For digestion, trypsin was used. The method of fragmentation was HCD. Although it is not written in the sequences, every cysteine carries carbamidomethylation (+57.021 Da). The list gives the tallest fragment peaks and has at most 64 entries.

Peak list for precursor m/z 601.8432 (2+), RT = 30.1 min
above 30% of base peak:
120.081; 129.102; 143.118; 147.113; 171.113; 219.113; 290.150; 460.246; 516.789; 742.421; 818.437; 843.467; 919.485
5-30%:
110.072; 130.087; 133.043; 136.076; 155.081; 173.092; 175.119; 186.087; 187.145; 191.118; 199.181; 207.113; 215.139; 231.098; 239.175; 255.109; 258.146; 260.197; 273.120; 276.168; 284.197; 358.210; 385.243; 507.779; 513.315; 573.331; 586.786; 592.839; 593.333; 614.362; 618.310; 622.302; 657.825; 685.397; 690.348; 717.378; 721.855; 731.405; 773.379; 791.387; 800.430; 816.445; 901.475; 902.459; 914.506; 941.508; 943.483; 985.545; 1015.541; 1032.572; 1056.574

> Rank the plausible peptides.
GLLTSEGREIK, probability 99%

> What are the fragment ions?
919.49 [y8]; 818.44 [y7]; 143.12 [a2]; 171.11 [b2]; 147.11 [y1]; 516.79 [y9²⁺]; 129.10 [y1-H2O]; 460.25 [y8²⁺]; 260.20 [y2]; 1032.57 [y9]; 731.41 [y6]; 943.48 [b9]; 215.14 [int LT]; 130.09 [y1-NH3]; 284.20 [b3]; 901.48 [y8-H2O]; 1056.57 [b10]; 592.84 [precursor-H2O²⁺]; 385.24 [b4]; 187.15 [int LT-CO]; 902.46 [y8-NH3]; 507.78 [y9-H2O²⁺]; 800.43 [y7-H2O]; 593.33 [precursor-NH3²⁺]; 1015.54 [y9-NH3]; 573.33 [y10²⁺]
Probably mixed in: FAAATGATPIAGR, charge 2, m/z 602.33; its peaks: 175.12 [y1]; 219.11 [b2]; 290.15 [b3]; 513.32 [y5]; 614.36 [y6]; 685.40 [y7]; 742.42 [y8]; 843.47 [y9]; 914.51 [y10]; 985.55 [y11]